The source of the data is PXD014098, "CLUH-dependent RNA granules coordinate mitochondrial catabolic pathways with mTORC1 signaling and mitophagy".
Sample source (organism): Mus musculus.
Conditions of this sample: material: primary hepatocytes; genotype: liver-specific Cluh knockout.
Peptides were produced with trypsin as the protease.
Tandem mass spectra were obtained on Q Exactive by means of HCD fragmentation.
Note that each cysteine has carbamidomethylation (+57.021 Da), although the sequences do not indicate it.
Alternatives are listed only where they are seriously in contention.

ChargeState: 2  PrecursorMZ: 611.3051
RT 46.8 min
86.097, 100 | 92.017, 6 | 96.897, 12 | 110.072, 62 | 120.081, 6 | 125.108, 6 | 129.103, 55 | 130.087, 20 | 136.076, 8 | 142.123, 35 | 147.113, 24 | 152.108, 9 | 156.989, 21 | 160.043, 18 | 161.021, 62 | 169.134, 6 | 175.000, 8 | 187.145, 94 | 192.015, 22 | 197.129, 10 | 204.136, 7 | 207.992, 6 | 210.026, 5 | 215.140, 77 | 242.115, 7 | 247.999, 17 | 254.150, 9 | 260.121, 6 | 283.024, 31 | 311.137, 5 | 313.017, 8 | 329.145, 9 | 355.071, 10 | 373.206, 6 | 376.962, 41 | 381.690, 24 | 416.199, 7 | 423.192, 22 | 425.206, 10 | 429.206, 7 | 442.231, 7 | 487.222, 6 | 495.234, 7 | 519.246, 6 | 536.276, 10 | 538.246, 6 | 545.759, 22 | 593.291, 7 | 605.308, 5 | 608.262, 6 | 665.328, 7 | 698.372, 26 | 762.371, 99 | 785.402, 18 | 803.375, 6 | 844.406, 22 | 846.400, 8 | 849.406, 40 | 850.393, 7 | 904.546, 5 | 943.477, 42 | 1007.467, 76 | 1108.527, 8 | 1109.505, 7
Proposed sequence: LTGTSPEIM[Oxidation]EK
How sure: 99%
Other possibilities: none
Modified residues: oxidation on M9
Chemical formula: C51H88N12O20S
Explained intensity: 61%
Backbone bonds with an ion: 7 of 10
Taxon: Mus musculus
Termini: one end was not made by the enzyme
Residues whose order the peaks leave open: G3-T4, P6-E7, M9-E10
Assignments:
m/z 86.10: imm L/I
m/z 129.10: y1-H2O+
m/z 130.09: y1-NH3+
m/z 147.11: y1+
m/z 187.15: a2+
m/z 197.13: b2-H2O+
m/z 215.14: b2+
m/z 254.15: b3-H2O+
m/z 373.21: b4+
m/z 381.69: y6++
m/z 416.20: y7-H2O++
m/z 423.19: y3+
m/z 425.21: y7++
m/z 442.23: b5-H2O+
m/z 487.22: int(PEIM[Oxidation])
m/z 495.23: y9-H2O++
m/z 519.25: y4-NH3+
m/z 536.28: y4+
m/z 545.76: y10-H2O++
m/z 698.37: y6-CH4SO+
m/z 762.37: y6+
m/z 785.40: y7-CH4SO+
m/z 849.41: y7+
m/z 943.48: y9-CH4SO+
m/z 1007.47: y9+
m/z 1108.53: y10+